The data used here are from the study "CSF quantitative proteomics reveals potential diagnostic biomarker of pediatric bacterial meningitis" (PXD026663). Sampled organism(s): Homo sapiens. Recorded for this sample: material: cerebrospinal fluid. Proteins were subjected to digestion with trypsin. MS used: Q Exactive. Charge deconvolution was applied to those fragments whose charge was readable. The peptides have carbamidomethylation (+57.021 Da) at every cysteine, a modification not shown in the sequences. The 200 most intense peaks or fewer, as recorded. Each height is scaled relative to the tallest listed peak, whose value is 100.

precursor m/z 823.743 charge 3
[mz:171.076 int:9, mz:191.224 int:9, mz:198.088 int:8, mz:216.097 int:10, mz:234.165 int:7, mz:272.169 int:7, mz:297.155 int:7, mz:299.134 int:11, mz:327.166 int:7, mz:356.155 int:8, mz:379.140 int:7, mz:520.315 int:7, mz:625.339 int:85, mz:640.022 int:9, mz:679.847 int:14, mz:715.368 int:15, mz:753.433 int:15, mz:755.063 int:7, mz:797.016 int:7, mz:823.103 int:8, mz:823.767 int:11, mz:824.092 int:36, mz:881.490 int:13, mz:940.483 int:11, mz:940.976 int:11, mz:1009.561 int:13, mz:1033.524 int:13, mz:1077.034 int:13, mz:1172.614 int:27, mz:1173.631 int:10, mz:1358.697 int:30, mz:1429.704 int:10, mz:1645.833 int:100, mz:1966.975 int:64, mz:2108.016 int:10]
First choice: ASQSVSSSYLTWYQQKPGQAPR (confidence 0.90)
Mods: none | Theoretical neutral mass: 2468.2084 Da | Intensity explained: 35% | Cleavages seen: 7 of 21 | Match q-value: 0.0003 | Protein's organism: Homo sapiens | Observed mass: 2468.207 Da | Residues the ladder does not order: A1-T11, P17-A20, P21-R22
Fragment assignments:
272.169  y2
297.155  internal QAP
356.155  b4-18
625.339  y6
679.847  y11(2+)
753.433  y7
881.490  y8
1009.561  y9
1172.614  y10
1358.697  y11